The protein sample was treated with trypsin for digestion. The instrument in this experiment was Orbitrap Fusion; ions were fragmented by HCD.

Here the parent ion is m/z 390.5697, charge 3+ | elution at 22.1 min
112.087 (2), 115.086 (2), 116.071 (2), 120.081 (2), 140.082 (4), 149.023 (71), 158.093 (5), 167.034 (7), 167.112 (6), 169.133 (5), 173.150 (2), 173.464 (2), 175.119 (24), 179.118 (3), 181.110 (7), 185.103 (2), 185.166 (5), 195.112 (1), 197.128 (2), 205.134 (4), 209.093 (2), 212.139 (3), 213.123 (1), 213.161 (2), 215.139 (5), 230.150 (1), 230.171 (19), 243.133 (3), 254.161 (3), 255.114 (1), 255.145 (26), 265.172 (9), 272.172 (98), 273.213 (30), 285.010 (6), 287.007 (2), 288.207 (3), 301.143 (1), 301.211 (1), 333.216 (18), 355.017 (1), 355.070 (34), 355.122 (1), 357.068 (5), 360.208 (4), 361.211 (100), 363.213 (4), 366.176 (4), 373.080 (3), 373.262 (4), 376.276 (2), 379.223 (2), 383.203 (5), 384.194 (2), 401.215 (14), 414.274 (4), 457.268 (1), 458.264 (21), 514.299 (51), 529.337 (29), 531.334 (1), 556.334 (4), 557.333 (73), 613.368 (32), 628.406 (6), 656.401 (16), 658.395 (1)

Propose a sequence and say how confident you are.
{"[+229.1629]-MPVVIEPR": "99%"}

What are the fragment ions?
112.087	imm(R-NH3)
158.093	y1-NH3
169.133	internal PV-CO
175.119	y1
185.166	internal VI-CO
197.128	internal PV
213.161	internal VI
215.139	internal IE-CO
230.171	tag ion
243.133	internal IE
254.161	y2-H2O
255.145	y2-NH3
272.172	y2
333.216	a1
361.211	b1
383.203	y3-H2O
401.215	y3
458.264	b2
514.299	y4
529.337	a3
557.333	b3
613.368	y5
628.406	a4
656.401	b4

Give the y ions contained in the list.
y1, y2, y3, y4 and y5.